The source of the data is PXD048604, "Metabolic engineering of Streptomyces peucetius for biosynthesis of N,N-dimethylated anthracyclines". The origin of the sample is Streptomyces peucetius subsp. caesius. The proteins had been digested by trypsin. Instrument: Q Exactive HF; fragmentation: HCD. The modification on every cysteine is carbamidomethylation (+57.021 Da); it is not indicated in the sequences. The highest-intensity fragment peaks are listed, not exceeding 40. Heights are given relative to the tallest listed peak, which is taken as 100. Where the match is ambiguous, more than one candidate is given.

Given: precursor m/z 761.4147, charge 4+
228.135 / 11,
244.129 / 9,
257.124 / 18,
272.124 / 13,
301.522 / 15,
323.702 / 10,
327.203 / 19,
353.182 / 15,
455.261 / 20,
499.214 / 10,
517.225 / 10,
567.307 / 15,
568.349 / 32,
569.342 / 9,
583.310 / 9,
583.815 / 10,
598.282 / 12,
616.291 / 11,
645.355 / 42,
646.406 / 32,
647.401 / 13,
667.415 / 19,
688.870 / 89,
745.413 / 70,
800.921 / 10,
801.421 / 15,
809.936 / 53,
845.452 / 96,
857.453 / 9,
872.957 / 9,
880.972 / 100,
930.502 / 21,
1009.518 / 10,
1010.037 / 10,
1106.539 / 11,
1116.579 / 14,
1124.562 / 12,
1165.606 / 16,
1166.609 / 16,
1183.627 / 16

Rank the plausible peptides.
#1 VVQQIVKDDGTVAAEISGVAGMLDLTTRR 0.99

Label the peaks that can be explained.
880.972 y17++, 845.452 y16++, 688.870 y13++, 745.413 y14++, 809.936 y15++, 645.355 y12++, 568.349 b5, 646.406 y5, 930.502 y18++, 455.261 b4, 327.203 b3, 667.415 b6, 257.124 QQ internal, 1183.627 b11, 1166.609 b11-NH3, 1165.606 b11-H2O, 567.307 y10++, 801.421 y15-NH3++, 1116.579 y10-NH3, 272.124 AAE internal, 1124.562 y22++, 228.135 VQ internal, 583.815 b11-NH3++, 323.702 y5++, 800.921 y15-H2O++, 244.129 KD internal, 583.310 b11-H2O++

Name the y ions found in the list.
y5, y10, y12, y13, y14, y15, y16, y17, y18 and y22.

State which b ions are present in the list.
b3, b4, b5, b6 and b11.

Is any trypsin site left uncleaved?
The count is 2, after K7 and R28.

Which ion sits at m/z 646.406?
That's y5 at m/z 646.406, in other words the last 5 residues (LTTRR), charge 1+.